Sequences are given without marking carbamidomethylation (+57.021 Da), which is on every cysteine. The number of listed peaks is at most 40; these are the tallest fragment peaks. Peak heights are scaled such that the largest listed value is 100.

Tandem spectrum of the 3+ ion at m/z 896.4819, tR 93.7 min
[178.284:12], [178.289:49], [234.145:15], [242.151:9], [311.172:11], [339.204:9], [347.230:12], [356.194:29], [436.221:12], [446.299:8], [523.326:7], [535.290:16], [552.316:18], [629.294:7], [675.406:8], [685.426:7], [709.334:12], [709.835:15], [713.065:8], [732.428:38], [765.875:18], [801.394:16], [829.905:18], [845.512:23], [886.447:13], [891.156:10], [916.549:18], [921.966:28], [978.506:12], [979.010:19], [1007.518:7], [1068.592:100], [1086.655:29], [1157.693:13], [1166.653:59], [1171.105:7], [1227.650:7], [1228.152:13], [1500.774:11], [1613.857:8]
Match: NPFHPFATFDTAALAGLALGQTVLSK - 90%
Chemical formula: C125H191N31O35
Calculated mass: 2686.4119 Da
Error: +4.5 ppm
Matched intensity: 49%
Backbone bonds with an ion: 11 of 25
Protein match: Ribonuclease T (rnt, P66682)
Residues: 141-166
Organism: Escherichia coli
Measured neutral mass: 2686.424 Da
Peak assignments:
| m/z | ion |
|---|---|
| 732.428 | y7 |
| 1086.655 | y11 |
| 921.966 | b18²⁺ |
| 845.512 | y8 |
| 979.010 | b19²⁺ 13C |
| 765.875 | b14²⁺ |
| 916.549 | y9 |
| 829.905 | b16²⁺ |
| 801.394 | b15²⁺ |
| 709.835 | b13²⁺ 13C |
| 234.145 | y2 |
| 1157.693 | y12 |
| 1228.152 | b24²⁺ 13C |
| 886.447 | b17²⁺ |
| 978.506 | b19²⁺ |
| 709.334 | b13²⁺ |
| 347.230 | y3 |
| 242.151 | int(LAG) |
| 446.299 | y4 |
| 675.406 | y6 |
| 629.294 | b11-H2O²⁺ |
| 1171.105 | b23²⁺ |
| 1227.650 | b24²⁺ |

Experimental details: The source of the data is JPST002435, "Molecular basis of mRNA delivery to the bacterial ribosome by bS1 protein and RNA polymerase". Sample organism: Escherichia coli. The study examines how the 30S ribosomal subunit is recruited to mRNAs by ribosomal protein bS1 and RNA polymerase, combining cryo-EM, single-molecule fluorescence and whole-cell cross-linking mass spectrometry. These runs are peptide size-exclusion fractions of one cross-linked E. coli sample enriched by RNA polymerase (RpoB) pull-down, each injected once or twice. The sample: fraction: peptide SEC fraction 7. Protein digestion was performed with trypsin. The peptide ions were fragmented by HCD; the mass spectrometer was Orbitrap Fusion Lumos.